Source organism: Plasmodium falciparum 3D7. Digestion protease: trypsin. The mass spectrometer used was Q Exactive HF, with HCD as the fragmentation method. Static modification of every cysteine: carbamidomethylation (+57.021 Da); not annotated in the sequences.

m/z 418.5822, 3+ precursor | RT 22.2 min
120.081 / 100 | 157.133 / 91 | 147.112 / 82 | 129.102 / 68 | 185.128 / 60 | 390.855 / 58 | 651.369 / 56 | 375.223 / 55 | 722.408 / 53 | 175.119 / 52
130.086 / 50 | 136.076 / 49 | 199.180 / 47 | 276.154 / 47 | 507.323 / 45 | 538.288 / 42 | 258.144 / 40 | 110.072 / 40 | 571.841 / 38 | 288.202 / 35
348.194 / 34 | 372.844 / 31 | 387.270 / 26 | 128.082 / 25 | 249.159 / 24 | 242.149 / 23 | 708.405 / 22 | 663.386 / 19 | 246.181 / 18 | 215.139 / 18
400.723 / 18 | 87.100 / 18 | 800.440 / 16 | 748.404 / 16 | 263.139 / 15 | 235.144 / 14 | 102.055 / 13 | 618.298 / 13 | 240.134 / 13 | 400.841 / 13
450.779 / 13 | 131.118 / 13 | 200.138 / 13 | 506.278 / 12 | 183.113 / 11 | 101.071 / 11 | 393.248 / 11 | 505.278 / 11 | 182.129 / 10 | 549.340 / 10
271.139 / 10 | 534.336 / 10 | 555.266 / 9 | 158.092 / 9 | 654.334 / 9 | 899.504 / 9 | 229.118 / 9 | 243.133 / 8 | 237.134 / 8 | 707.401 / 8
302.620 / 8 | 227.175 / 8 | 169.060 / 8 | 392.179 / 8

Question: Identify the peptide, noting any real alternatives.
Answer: LLQVHNGVFVK
Probability correct: 99%

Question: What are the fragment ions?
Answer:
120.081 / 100 [imm. F] | 157.133 / 91 [?] | 147.112 / 82 [y1] | 129.102 / 68 [y1-H2O] | 185.128 / 60 [?] | 390.855 / 58 [?] | 651.369 / 56 [?] | 375.223 / 55 [?] | 722.408 / 53 [?] | 175.119 / 52 [?]
130.086 / 50 [y1-NH3] | 136.076 / 49 [?] | 199.180 / 47 [a2] | 276.154 / 47 [?] | 507.323 / 45 [?] | 538.288 / 42 [?] | 258.144 / 40 [?] | 110.072 / 40 [imm. H] | 571.841 / 38 [?] | 288.202 / 35 [?]
348.194 / 34 [?] | 372.844 / 31 [?] | 387.270 / 26 [?] | 128.082 / 25 [?] | 249.159 / 24 [?] | 242.149 / 23 [?] | 708.405 / 22 [?] | 663.386 / 19 [y6] | 246.181 / 18 [y2] | 215.139 / 18 [?]
400.723 / 18 [y7++] | 87.100 / 18 [?] | 800.440 / 16 [y7] | 748.404 / 16 [?] | 263.139 / 15 [?] | 235.144 / 14 [?] | 102.055 / 13 [?] | 618.298 / 13 [?] | 240.134 / 13 [?] | 400.841 / 13 [?]
450.779 / 13 [?] | 131.118 / 13 [?] | 200.138 / 13 [?] | 506.278 / 12 [?] | 183.113 / 11 [?] | 101.071 / 11 [imm. Q] | 393.248 / 11 [y3] | 505.278 / 11 [?] | 182.129 / 10 [?] | 549.340 / 10 [y5]
271.139 / 10 [int. NGV] | 534.336 / 10 [?] | 555.266 / 9 [?] | 158.092 / 9 [?] | 654.334 / 9 [?] | 899.504 / 9 [y8] | 229.118 / 9 [?] | 243.133 / 8 [?] | 237.134 / 8 [?] | 707.401 / 8 [?]
302.620 / 8 [?] | 227.175 / 8 [b2] | 169.060 / 8 [?] | 392.179 / 8 [?]